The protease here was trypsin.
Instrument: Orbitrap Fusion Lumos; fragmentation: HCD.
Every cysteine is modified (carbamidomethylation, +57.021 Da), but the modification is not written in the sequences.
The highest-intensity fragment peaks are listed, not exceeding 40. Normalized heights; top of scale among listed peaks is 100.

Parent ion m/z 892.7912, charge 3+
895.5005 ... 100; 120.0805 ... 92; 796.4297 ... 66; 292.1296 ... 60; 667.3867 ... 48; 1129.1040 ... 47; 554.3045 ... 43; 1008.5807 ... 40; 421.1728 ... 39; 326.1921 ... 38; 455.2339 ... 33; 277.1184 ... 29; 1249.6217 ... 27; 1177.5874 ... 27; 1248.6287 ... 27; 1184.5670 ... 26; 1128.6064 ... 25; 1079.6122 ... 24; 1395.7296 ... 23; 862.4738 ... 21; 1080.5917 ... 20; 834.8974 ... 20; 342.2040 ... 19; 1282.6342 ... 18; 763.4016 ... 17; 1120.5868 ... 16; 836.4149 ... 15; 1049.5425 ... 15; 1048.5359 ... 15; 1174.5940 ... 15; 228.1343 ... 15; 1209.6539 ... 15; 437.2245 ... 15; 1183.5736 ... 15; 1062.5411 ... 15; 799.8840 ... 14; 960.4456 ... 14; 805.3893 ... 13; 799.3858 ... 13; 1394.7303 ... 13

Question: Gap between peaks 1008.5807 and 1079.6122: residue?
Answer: Gap 71.0315: alanine (A), residue mass 71.0371.

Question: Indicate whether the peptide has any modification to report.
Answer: Yes, it has a heavy SILAC label on K9 and a heavy SILAC label on K25.

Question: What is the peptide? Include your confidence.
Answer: SGFEPASLK[Label:13C(6)15N(2)]EEVGEEAIVELVENGK[Label:13C(6)15N(2)]
Probability correct: 0.99
Other contenders: -

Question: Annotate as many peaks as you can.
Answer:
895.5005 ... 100 [y_8]; 120.0805 ... 92 [imm F]; 796.4297 ... 66 [y_7]; 292.1296 ... 60 [b_3]; 667.3867 ... 48 [y_6]; 1129.1040 ... 47 [y_21 2+ 13C]; 554.3045 ... 43 [y_5]; 1008.5807 ... 40 [y_9]; 421.1728 ... 39 [b_4]; 326.1921 ... 38 [y_3]; 455.2339 ... 33 [y_4]; 277.1184 ... 29 [FE internal]; 1249.6217 ... 27 [unassigned]; 1177.5874 ... 27 [unassigned]; 1248.6287 ... 27 [unassigned]; 1184.5670 ... 26 [unassigned]; 1128.6064 ... 25 [y_21 2+]; 1079.6122 ... 24 [y_10]; 1395.7296 ... 23 [unassigned]; 862.4738 ... 21 [unassigned]; 1080.5917 ... 20 [unassigned]; 834.8974 ... 20 [b_16 2+]; 342.2040 ... 19 [IVE internal]; 1282.6342 ... 18 [b_12]; 763.4016 ... 17 [unassigned]; 1120.5868 ... 16 [unassigned]; 836.4149 ... 15 [unassigned]; 1049.5425 ... 15 [unassigned]; 1048.5359 ... 15 [unassigned]; 1174.5940 ... 15 [unassigned]; 228.1343 ... 15 [unassigned]; 1209.6539 ... 15 [unassigned]; 437.2245 ... 15 [y_4-H2O]; 1183.5736 ... 15 [b_11]; 1062.5411 ... 15 [unassigned]; 799.8840 ... 14 [b_15 2+ 13C]; 960.4456 ... 14 [unassigned]; 805.3893 ... 13 [unassigned]; 799.3858 ... 13 [b_15 2+]; 1394.7303 ... 13 [y_13]